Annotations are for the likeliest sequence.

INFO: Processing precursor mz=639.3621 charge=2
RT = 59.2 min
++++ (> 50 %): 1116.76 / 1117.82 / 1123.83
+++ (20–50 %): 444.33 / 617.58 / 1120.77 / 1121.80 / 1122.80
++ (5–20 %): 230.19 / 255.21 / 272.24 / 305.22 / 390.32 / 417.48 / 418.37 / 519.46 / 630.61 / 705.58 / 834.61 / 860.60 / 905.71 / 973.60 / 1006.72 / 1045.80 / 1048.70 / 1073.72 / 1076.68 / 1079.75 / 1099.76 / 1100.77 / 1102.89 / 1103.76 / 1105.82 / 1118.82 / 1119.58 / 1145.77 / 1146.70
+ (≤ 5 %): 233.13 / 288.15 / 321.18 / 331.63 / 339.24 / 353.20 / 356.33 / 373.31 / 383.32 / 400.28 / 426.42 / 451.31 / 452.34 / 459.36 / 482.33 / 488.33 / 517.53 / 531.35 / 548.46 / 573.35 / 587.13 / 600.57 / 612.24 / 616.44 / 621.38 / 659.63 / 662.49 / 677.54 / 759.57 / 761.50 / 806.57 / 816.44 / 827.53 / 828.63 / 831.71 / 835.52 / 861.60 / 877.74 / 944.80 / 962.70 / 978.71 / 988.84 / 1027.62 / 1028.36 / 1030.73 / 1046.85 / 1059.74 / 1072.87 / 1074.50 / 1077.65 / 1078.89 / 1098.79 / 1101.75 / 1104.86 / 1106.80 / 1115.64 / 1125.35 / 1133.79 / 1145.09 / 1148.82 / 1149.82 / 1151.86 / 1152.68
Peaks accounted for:
272.24 → y2 +PR
373.31 → y3 +T
444.33 → y4 +A
573.35 → y5 +E
759.57 → y6 +W
860.60 → y7 +T
418.37 → b1 +(tmtpro)-L
519.46 → b2 +T
705.58 → b3 +W
834.61 → b4 +E
905.71 → b5 +A
1006.72 → b6 +T
1103.76 → b7 +P
255.21 → y2-NH3
356.33 → y3-NH3
426.42 → y4-H2O
390.32 → a1
677.54 → a3
630.61 → p-H2O 2+
835.52 → b4 M+1
861.60 → y7 M+1
1104.86 → b7 M+1
Match: (tmtpro)-LTWEATPR
Probability correct: 99%
Monoisotopic mass: 1276.7100 Da | Explained intensity: 25% | Backbone bonds with an ion: 7 of 7 | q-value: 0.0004

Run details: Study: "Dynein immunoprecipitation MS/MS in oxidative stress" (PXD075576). Source species: Homo sapiens. Digest: trypsin. Fragmentation by HCD; spectra measured on Orbitrap Eclipse. Fragment tolerance: 0.5 m/z.